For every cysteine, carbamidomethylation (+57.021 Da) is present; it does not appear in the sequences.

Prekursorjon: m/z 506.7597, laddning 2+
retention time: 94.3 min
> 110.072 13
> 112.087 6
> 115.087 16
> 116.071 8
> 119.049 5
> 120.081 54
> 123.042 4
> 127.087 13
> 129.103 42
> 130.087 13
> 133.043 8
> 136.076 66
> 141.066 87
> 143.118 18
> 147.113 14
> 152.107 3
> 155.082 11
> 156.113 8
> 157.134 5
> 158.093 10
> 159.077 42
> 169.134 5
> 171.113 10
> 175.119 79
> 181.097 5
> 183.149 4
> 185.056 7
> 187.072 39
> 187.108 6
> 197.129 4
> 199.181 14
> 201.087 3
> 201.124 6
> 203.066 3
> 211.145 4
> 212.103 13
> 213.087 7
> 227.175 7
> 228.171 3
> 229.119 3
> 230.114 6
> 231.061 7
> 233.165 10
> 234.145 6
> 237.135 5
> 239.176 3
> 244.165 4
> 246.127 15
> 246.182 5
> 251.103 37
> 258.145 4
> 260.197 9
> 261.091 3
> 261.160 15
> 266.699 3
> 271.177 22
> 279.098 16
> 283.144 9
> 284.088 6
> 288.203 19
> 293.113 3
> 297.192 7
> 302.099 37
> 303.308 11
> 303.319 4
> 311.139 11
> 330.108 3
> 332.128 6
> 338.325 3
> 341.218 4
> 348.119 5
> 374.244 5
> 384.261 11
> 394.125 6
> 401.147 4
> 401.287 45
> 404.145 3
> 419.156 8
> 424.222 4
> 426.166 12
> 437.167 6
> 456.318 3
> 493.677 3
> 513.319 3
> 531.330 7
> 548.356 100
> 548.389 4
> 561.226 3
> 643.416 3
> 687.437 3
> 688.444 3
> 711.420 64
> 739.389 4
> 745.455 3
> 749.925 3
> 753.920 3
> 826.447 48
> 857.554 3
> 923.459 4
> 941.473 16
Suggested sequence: ADDYFLLR (prob. 99%)
Modifications: none; Mass error: +2.3 ppm; Share of listed intensity explained: 61%; Cleavages seen: 7 of 7; Measured neutral mass: 1011.505 Da; Order not fixed by the main ion series: none
Peak identities:
| m/z | ion |
|---|---|
| 112.087 | immonium R-17 |
| 120.081 | immonium F |
| 136.076 | immonium Y |
| 158.093 | y1-17 |
| 159.077 | a2 |
| 175.119 | y1 |
| 187.072 | b2 |
| 199.181 | int(LL-28) |
| 203.066 | int(DD-28) |
| 227.175 | int(LL) |
| 231.061 | int(DD) |
| 233.165 | int(FL-28) |
| 251.103 | int(DY-28) |
| 261.160 | int(FL) |
| 271.177 | y2-17 |
| 279.098 | int(DY) |
| 283.144 | int(YF-28) |
| 284.088 | b3-18 |
| 288.203 | y2 |
| 302.099 | b3 |
| 311.139 | int(YF) |
| 374.244 | int(FLL) |
| 384.261 | y3-17 |
| 394.125 | int(DDY) |
| 401.287 | y3 |
| 424.222 | int(YFL) |
| 426.166 | int(DYF) |
| 531.330 | y4-17 |
| 548.356 | y4 |
| 711.420 | y5 |
| 826.447 | y6 |
| 923.459 | y7-18 |
| 941.473 | y7 |

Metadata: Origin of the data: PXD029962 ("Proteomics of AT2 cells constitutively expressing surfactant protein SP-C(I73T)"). The sample derives from Mus musculus. Conditions of this sample: strain: C57BL/6J; material: isolated lung alveolar type 2 cells; genotype: Sftpc I73T knock-in (I73T/CreERT). The digestion used trypsin. How were the spectra acquired? On Q Exactive HF, using HCD.